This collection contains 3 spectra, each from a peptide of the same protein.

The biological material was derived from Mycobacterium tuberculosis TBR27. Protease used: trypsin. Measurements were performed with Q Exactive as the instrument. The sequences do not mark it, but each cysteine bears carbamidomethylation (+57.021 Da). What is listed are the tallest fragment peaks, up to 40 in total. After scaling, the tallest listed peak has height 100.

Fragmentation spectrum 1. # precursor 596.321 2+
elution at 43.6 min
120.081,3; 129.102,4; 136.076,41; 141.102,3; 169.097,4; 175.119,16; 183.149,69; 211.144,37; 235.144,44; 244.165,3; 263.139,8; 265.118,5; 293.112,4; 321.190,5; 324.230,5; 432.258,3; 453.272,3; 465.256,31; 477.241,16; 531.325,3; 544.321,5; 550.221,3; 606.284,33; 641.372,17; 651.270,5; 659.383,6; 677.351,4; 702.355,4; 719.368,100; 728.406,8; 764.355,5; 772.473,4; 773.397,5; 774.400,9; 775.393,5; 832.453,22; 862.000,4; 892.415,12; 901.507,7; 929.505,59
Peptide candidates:
- YVPIIENSTR (99%)
What each peak is:
ion	m/z
y6	719.368
int(PI-CO)	183.149
y8	929.505
a2	235.144
Y immonium	136.076
int(PI)	211.144
y5	606.284
y8 2+	465.256
y7	832.453
y4	477.241
y1	175.119
b2	263.139
int(PII)	324.230
int(PIIE)	453.272

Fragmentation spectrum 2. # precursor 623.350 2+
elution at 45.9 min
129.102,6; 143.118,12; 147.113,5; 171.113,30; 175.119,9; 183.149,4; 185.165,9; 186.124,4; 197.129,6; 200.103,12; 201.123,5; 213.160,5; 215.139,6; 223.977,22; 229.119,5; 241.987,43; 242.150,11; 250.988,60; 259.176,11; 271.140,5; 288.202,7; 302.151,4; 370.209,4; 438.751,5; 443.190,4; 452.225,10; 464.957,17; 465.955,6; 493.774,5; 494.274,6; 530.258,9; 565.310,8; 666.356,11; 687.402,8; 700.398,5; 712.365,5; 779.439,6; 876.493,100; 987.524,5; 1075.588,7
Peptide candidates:
- VAAQPLTIGGYR (99%)
What each peak is:
ion	m/z
y8	876.493
b2	171.113
int(AQ)	200.103
a2	143.118
b3	242.150
y6	666.356
y4	452.225
y1	175.119
y5	565.310
y10	1075.588
y7	779.439
int(LT)	215.139
y9-H2O 2+ M+1	494.274
int(LT-H2O)	197.129
y9-H2O 2+	493.774
y9-NH3	987.524
y8 2+	438.751
int(AAQ)	271.140
b4	370.209

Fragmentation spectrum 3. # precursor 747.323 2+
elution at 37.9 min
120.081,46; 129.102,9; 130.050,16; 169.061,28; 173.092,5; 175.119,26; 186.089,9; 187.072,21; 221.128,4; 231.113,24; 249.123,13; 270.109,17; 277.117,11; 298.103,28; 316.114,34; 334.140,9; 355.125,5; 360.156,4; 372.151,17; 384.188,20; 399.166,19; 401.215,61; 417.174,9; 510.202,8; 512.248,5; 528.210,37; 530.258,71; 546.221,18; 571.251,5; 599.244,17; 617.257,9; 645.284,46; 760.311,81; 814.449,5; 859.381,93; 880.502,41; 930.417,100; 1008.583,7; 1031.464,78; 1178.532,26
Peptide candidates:
- EGEFTAVDDEPER (99%)
What each peak is:
ion	m/z
y8	930.417
y7	859.381
y6	760.311
y9	1031.464
y4	530.258
y3	401.215
y5	645.284
F immonium	120.081
b3	316.114
b2-H2O	169.061
b3-H2O	298.103
y10	1178.532
y1	175.119
int(FT-H2O)	231.113
b2	187.072
y3-NH3	384.188
b5-H2O	546.221
y6-NH3 2+	372.151
int(FT)	249.123
int(EF)	277.117
int(GEF)	334.140
b6-H2O	617.257
int(TA)	173.092
y4-H2O	512.248
int(FT-CO)	221.128

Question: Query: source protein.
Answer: Putative cytochrome P450 137 (cyp137, P9WPM5).

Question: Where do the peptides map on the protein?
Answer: YVPIIENSTR (156-165), VAAQPLTIGGYR (359-370), EGEFTAVDDEPER (442-454).

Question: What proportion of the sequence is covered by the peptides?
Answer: Sequence coverage is 7% (35 of 476 residues).